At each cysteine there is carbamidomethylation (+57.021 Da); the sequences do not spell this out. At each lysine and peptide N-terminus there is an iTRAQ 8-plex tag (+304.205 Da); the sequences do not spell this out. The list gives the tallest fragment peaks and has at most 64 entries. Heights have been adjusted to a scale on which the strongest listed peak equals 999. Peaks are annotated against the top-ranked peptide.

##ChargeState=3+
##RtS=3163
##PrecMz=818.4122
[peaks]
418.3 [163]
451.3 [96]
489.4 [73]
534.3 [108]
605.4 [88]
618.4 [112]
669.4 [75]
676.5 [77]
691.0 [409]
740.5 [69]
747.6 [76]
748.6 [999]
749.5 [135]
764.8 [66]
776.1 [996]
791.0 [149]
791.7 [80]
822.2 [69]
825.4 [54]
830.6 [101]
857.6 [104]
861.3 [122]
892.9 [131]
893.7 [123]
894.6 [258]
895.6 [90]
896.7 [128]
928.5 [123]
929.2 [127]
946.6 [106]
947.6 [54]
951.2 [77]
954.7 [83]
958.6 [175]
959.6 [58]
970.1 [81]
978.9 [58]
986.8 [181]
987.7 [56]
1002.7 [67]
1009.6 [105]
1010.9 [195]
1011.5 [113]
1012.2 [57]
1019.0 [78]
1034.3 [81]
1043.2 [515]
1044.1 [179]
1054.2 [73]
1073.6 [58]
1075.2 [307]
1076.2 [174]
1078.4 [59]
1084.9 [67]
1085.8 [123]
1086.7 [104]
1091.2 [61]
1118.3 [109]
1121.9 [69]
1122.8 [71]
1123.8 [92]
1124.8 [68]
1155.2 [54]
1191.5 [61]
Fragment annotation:
418.3  b1
451.3  y1
489.4  b2
618.4  b3
669.4  y3
676.5  y9^2
691.0  b9^2
740.5  y4
748.6  b10^2
822.2  b11^2
857.6  b12^2
892.9  b13^2
928.5  b14^2 or b6-18
946.6  b6
947.6  b6 M+1
958.6  y6
959.6  y6 M+1
1009.6  y15-18^2
1073.6  y7
ID: LAEQAERYDDM[Oxidation]AAAM[Oxidation]K
Match confidence: near certain
Modified residues: oxidation on M11 and oxidation on M15
Molecular formula: C89[13C]14H169N27[15N]2O35S2

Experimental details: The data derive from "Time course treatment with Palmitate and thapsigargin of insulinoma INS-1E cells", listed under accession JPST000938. The specimen is from Rattus rattus. Enzyme used for proteolysis: trypsin. Instrument: LTQ Orbitrap Velos (fragmentation by CID). Fragments were measured at unit resolution, so match them within 0.5 m/z.